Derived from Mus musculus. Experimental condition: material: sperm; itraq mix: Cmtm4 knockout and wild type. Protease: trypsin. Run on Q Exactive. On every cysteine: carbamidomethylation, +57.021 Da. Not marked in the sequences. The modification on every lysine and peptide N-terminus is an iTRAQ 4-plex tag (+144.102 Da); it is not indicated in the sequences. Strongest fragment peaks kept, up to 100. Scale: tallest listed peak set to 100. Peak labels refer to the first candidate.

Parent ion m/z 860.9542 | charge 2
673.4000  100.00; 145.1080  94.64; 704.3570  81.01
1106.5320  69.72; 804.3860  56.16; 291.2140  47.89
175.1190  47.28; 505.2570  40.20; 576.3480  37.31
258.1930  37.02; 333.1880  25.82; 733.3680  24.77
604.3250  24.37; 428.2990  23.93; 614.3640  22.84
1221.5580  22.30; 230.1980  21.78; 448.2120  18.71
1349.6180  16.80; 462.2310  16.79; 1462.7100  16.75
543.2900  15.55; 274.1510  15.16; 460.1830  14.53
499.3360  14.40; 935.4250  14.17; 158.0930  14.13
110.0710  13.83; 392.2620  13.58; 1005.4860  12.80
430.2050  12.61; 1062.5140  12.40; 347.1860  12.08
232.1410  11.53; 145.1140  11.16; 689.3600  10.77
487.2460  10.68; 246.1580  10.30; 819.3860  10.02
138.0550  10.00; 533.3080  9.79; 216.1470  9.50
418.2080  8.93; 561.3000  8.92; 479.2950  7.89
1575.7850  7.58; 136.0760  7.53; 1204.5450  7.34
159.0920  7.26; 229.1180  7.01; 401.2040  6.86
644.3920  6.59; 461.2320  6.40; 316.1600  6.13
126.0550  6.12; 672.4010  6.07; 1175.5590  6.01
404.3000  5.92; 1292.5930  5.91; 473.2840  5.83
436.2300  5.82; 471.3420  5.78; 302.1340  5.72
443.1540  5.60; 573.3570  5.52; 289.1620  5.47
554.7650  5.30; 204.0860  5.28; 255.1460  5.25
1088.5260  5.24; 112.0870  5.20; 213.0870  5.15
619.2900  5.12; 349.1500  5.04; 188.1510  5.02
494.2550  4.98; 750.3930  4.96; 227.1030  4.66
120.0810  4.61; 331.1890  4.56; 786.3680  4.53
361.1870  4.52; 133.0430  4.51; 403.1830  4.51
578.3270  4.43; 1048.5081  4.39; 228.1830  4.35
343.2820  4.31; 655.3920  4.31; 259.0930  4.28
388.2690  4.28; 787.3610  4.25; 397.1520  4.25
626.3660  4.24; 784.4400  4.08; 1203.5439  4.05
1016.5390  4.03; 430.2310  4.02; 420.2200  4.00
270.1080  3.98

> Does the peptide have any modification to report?
Negative.

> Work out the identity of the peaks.
291.2140 y1; 392.2620 y2; 479.2950 y3; 576.3480 y4; 673.4000 y5; 274.1510 b1; 361.1870 b2; 448.2120 b3; 561.3000 b4; 689.3600 b5; 804.3860 b6; 935.4250 b7; 1048.5081 b8; 655.3920 y5-18; 430.2050 b3-18; 543.2900 b4-18; 786.3680 b6-18; 787.3610 b6-17; 246.1580 a1; 333.1880 a2; 420.2200 a3; 533.3080 a4; 145.1080 whole tag

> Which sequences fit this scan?
ESSLQDMLPPSTK (99%)

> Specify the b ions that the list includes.
b1, b2, b3, b4, b5, b6, b7 and b8.